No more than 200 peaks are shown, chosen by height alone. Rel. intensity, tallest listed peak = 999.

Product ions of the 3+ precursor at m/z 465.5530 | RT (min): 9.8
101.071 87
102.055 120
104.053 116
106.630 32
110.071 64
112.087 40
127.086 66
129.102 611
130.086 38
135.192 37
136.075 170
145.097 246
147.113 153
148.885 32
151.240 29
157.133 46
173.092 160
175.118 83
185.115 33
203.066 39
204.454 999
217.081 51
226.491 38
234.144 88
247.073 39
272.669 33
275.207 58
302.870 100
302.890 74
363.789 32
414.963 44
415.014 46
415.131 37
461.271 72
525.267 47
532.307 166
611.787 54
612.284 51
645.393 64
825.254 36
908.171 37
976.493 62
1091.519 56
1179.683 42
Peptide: TAMDN(+0.98)SEIAGEKK
Probability: 95%
Alternative assignments: none
Formula: C56H95N15O24S
Calculated monoisotopic mass: 1393.6395 Da
Intensity explained: 45%
Bond coverage: 8 of 12
From protein: MICOS complex subunit Mic60 (Immt, Q8CAQ8)
Position in protein: 257-269
Precursor neutral mass: 1393.637 Da
Order not fixed by the main ion series: T1-A2, N5-E7, G10-E11
Fragment assignments: [(102.06, "imm E"), (104.05, "imm M"), (129.10, "y1-H2O"), (130.09, "y1-NH3"), (145.10, "a2"), (147.11, "y1"), (173.09, "b2"), (275.21, "y2"), (461.27, "y4"), (532.31, "y5"), (611.79, "y11 2+"), (612.28, "y11 2+ isotope"), (645.39, "y6"), (976.49, "y9"), (1091.52, "y10")]

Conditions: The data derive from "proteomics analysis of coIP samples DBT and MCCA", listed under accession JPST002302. The analysed material came from Mus musculus. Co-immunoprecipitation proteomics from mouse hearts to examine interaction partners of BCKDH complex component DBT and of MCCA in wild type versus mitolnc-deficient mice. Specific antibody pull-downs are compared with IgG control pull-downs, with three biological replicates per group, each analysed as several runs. Recorded for this sample: genotype: wild type; treatment: IgG control pull-down. The peptides result from digestion with trypsin. Acquired on Q Exactive with HCD.